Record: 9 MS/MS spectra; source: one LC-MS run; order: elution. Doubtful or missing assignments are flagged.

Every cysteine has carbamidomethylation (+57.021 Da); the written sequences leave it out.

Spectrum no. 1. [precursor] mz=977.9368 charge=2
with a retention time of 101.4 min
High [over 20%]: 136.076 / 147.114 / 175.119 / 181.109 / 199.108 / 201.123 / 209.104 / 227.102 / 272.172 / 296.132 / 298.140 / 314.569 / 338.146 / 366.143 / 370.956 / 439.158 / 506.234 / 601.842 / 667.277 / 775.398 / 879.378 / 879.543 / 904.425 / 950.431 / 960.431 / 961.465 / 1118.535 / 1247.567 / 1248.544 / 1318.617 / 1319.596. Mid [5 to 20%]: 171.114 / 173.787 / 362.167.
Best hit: DSPEAHAEVDEMAQAQAR
Estimated confidence: 0.90
PTMs: none | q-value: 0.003 | Observed mass: 1953.859 Da
Annotation: y1 at 175.119, PEA internal at 298.140, EAH internal at 338.146, y7 at 775.398, y8 at 904.425, y10 at 1118.535, y11 at 1247.567, y12 at 1318.617

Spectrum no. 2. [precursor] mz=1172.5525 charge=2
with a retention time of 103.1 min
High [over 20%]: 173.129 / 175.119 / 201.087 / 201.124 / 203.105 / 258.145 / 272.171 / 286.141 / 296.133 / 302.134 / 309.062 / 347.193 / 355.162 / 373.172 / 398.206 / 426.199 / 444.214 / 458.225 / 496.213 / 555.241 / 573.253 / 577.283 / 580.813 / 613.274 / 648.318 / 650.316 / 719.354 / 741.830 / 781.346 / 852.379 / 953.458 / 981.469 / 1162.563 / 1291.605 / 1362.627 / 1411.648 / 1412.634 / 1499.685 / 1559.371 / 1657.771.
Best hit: SLGDAEISAHAETEAAAAATEAEK with an M+1 precursor
Estimated confidence: 0.99
PTMs: none | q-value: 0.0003 | Observed mass: 2343.090 Da (M+1 peak)
Annotation: a2 at 173.129, AE internal at 201.087, b2 at 201.124, b3 at 258.145, LGD internal at 286.141, AET internal at 302.134, y3 at 347.193, b4-H2O at 355.162, b4 at 373.172, b5-H2O at 426.199, b5 at 444.214, y4-H2O at 458.225, b6-H2O at 555.241, b6 at 573.253, y5 at 577.283, y6 at 648.318, y7 at 719.354, b15²⁺ at 741.830, b10 at 981.469, y12 at 1162.563, y13 at 1291.605, y14 at 1362.627, b14 at 1411.648, y15 at 1499.685, y17 at 1657.771

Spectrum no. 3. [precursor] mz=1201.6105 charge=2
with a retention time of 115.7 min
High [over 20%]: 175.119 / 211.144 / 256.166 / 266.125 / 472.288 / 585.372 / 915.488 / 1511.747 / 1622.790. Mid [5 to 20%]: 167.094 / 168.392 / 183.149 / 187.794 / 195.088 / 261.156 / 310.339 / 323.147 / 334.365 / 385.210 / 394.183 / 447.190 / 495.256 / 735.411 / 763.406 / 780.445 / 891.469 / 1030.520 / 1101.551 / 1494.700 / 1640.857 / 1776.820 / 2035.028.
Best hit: AALLEAGHQPNQAADTGGDIPLSR
Estimated confidence: 0.90
PTMs: none | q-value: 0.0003 | Observed mass: 2401.206 Da
Annotation: GH-CO internal at 167.094, y1 at 175.119, IP-CO internal at 183.149, GH internal at 195.088, IP internal at 211.144, b3 at 256.166, HQ internal at 266.125, GHQ internal at 323.147, AGHQ internal at 394.183, y4 at 472.288, y5 at 585.372, a8 at 735.411, b8 at 763.406, b9 at 891.469, y9 at 915.488, y10 at 1030.520, y11 at 1101.551, y15 at 1511.747, y16-NH3 at 1622.790

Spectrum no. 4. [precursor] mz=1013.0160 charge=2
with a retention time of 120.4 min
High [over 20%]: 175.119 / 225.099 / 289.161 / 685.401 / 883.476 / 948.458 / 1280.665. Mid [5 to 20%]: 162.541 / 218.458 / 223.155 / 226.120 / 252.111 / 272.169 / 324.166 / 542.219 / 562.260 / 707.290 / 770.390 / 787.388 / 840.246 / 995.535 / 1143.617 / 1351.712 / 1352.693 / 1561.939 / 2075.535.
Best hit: GASSDAALAHNAAVLLSADNR with an M+1 precursor
Estimated confidence: 0.90
PTMs: none | Observed mass: 2024.017 Da (M+1 peak)
Annotation: y1 at 175.119, y2 at 289.161, b7-H2O at 542.219, y5 at 562.260, y11 at 1143.617, y12 at 1280.665, y13 at 1351.712

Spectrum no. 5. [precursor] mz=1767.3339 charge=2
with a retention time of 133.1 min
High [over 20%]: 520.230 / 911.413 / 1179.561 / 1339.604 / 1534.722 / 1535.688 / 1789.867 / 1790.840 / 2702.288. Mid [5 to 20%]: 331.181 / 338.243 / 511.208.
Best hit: VVLSSAAQCPAAQATCGAPASPVCPAVYLDCQGR with an M+1 precursor
Estimated confidence: 0.55
Other possibilities: none of these, probability 0.45
Observed mass: 3532.653 Da (M+1 peak)
Annotation: y4 at 520.230, y7 at 911.413, y13 at 1534.722, y16 at 1789.867

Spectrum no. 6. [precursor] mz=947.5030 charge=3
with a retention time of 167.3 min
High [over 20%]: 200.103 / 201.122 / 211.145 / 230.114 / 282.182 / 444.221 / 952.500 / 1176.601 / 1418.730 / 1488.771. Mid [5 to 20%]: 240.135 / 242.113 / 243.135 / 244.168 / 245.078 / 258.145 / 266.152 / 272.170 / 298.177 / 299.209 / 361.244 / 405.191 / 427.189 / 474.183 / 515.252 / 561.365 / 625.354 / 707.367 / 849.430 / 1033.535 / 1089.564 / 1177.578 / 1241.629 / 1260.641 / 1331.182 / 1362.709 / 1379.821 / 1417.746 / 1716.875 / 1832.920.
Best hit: PLAQSLGLTQDEVAGALSHPMVHELAR
Estimated confidence: 0.90
PTMs: none | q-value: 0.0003 | Observed mass: 2839.487 Da
Annotation: AQ internal at 200.103, SL internal at 201.122, b2 at 211.145, TQ internal at 230.114, SLG-H2O internal at 240.135, EL internal at 243.135, DE internal at 245.078, SLG internal at 258.145, b3 at 282.182, TQDE internal at 474.183, y5 at 625.354, y8 at 952.500, y9 at 1089.564, y10 at 1176.601, b24²⁺ at 1241.629, y13 at 1417.746, y14 at 1488.771, y16 at 1716.875

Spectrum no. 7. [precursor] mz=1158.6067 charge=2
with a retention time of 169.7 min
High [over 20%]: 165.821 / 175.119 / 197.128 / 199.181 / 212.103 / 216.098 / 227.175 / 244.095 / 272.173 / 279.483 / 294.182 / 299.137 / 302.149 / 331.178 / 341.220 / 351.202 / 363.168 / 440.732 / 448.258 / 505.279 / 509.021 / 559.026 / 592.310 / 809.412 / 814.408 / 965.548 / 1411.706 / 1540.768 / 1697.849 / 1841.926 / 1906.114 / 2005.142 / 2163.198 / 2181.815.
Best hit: ILNEFDPDRTPLEALSGPGFK
Estimated confidence: 0.90
PTMs: none | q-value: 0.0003 | Observed mass: 2315.199 Da
Annotation: a2 at 199.181, GPG internal at 212.103, NE-CO internal at 216.098, b2 at 227.175, NE internal at 244.095, y2 at 294.182, SGPG internal at 299.137, PGF internal at 302.149, b3 at 341.220, y3 at 351.202, y4 at 448.258, y5 at 505.279, y6 at 592.310, b13 at 1540.768

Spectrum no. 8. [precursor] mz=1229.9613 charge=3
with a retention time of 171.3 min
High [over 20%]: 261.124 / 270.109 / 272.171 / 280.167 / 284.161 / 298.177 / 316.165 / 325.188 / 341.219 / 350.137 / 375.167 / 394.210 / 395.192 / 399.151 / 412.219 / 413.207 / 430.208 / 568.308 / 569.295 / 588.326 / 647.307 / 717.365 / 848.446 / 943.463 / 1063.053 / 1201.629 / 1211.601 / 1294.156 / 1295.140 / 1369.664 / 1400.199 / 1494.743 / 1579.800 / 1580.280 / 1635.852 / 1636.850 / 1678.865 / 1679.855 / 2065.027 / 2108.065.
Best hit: QTISVGITSPDGEYLPFANPVITEGRPEEWLNR with an M+2 precursor
Estimated confidence: 0.60
Other possibilities: none of these, probability 0.40
Observed mass: 3686.862 Da (M+2 peak)
Annotation: PDG internal at 270.109, PFA internal at 316.165, b3-H2O at 325.188, GEY internal at 350.137, PDGE internal at 399.151, b4-H2O at 412.219, b4-NH3 at 413.207, PFAN internal at 430.208, b6-H2O at 568.308, b6-NH3 at 569.295, y4 at 588.326, y5 at 717.365, y14²⁺ at 848.446, y7 at 943.463, y18²⁺ at 1063.053, y22²⁺ at 1294.156, y11-NH3 at 1369.664, y24²⁺ at 1400.199, y14-NH3 at 1678.865, y14-NH3 iso1 at 1679.855, y18-NH3 at 2108.065

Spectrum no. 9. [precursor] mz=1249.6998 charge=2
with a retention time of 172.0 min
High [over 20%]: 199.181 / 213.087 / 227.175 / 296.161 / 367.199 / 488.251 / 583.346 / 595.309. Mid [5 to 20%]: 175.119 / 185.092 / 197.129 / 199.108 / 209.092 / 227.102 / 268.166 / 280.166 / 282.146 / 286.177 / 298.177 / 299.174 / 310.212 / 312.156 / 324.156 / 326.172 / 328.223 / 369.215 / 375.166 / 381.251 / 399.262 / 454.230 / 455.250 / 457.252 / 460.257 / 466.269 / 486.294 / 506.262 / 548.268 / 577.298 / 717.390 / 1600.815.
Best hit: EPPSLALPDVAAPDLLSGAVPPELK with an M+2 precursor
Estimated confidence: 0.60
Other possibilities: none of these, probability 0.40
Observed mass: 2497.385 Da (M+2 peak)
Annotation: a2 at 199.108, b2-H2O at 209.092, b2 at 227.102, AVP internal at 268.166, PSL-H2O internal at 280.166, PPS internal at 282.146, a3 at 296.161, PSL internal at 298.177, PDV internal at 312.156, b3 at 324.156, LPD internal at 326.172, PSLA internal at 369.215, PDVAA internal at 454.230, PPSLA internal at 466.269, y4 at 486.294, b5-H2O at 506.262, b6-H2O at 577.298, y5 at 583.346, b6 at 595.309

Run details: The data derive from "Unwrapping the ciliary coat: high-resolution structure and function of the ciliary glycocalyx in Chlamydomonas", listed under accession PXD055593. The sample under study is from Chlamydomonas reinhardtii. Isolated cilia lysed in Tris/SDS buffer with sonication, 60 µg protein digested with trypsin and desalted; nano-LC on a 50 cm C18 column, Q Exactive HF, in-source collision-induced dissociation MS/MS for N-glycopeptide identification. The peptides result from digestion with trypsin. Run on Q Exactive HF, fragmented with HCD.